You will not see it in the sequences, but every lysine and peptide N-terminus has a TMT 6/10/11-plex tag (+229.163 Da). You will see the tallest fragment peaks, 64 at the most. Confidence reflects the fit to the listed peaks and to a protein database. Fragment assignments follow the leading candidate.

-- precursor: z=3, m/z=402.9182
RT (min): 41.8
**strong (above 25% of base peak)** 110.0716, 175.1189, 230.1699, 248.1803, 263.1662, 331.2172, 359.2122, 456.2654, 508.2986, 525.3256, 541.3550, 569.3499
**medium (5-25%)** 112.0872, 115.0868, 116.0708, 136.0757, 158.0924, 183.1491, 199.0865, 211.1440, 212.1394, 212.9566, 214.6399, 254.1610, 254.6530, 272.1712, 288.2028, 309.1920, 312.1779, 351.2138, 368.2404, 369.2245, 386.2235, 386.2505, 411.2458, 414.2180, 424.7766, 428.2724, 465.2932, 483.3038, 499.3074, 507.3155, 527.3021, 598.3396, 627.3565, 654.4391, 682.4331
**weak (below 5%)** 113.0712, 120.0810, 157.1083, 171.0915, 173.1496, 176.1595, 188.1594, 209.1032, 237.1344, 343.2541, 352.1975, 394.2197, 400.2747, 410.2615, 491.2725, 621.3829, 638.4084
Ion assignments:
ion	m/z
y1	175.1189
y2	331.2172
y3	428.2724
y3++	214.6399
y4	525.3256
y4++	263.1662
y5	638.4084
y7++	424.7766
b1	359.2122
b2	456.2654
b3	569.3499
b4	682.4331
y1-H2O	157.1083
y1-NH3	158.0924
y3-H2O	410.2615
y3-NH3	411.2458
y4-H2O	507.3155
y4-NH3	508.2986
y4-NH3++	254.6530
y5-NH3	621.3829
a3	541.3550
a4	654.4391
internal PL-CO	183.1491
internal PL	211.1440
internal PR	254.1610
internal PPR	351.2138
Imm-R-NH3	112.0872
cleaved tag	230.1699
Peptide call: EPLLPPRR
Confidence: 0.99
Modifications: only the fixed ones | Theoretical neutral mass: 1205.7447 Da | Bonds covered: 7 of 7 | Source protein: E3 ubiquitin-protein ligase Topors (TOPORS, A0A9L0S651) | Protein positions: 32-39 | Observed mass: 1205.733 Da | Order not fixed by the main ion series: none

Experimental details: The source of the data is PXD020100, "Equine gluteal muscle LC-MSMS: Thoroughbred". Sample from Equus caballus. Conditions of this sample: strain: Thoroughbred; material: gluteus medius muscle; mixed groups: 5 RER-susceptible and 5 control horses in one TMT11 multiplex. The sample was digested using trypsin. Measured on Q Exactive HF.